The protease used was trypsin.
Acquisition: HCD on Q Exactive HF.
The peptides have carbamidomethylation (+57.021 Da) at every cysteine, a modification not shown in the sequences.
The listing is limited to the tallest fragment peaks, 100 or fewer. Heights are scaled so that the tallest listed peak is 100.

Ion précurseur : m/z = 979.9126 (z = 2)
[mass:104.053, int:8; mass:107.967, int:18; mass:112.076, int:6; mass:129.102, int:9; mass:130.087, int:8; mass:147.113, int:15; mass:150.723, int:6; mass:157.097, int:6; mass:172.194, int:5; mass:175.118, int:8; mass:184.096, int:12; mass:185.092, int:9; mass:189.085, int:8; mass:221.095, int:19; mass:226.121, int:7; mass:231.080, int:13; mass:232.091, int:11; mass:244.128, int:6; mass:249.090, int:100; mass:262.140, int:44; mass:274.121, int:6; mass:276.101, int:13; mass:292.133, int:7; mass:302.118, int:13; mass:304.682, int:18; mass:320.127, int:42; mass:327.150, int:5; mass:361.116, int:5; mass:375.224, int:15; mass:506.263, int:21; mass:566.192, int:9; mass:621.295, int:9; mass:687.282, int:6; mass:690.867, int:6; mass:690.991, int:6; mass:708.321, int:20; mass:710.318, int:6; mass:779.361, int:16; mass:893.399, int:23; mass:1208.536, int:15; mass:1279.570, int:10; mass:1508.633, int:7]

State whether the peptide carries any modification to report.
Yes, the peptide carries oxidation on M1 and succinylation on K9.

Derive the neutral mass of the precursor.
That works out to 1957.811 Da: (m/z − 1.00728) × 2.

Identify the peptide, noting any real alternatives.
M(+15.99)TAMDNASK(+100.02)NASDMIDK (prob. 0.99)

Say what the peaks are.
104.05 is imm. M, 129.10 is y1-H2O, 130.09 is y1-NH3, 147.11 is y1, 185.09 is b2-CH4SO, 221.10 is a2, 231.08 is b2-H2O, 244.13 is y2-H2O, 249.09 is b2, 262.14 is y2, 292.13 is a3, 302.12 is b3-H2O, 320.13 is b3, 361.12 is MDN internal, 375.22 is y3, 506.26 is y4, 566.19 is b5, 621.30 is y5, 708.32 is y6, 779.36 is y7, 893.40 is y8, 1208.54 is y10, 1279.57 is y11, 1508.63 is y13

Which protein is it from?
ATP synthase F(1) complex subunit gamma, mitochondrial (Atp5f1c, Q91VR2), residues 254 to 270.

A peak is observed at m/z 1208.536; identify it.
The peak at m/z 1208.536 is assigned to y10, which represents the last 10 residues (SKNASDMIDK), charge 1+.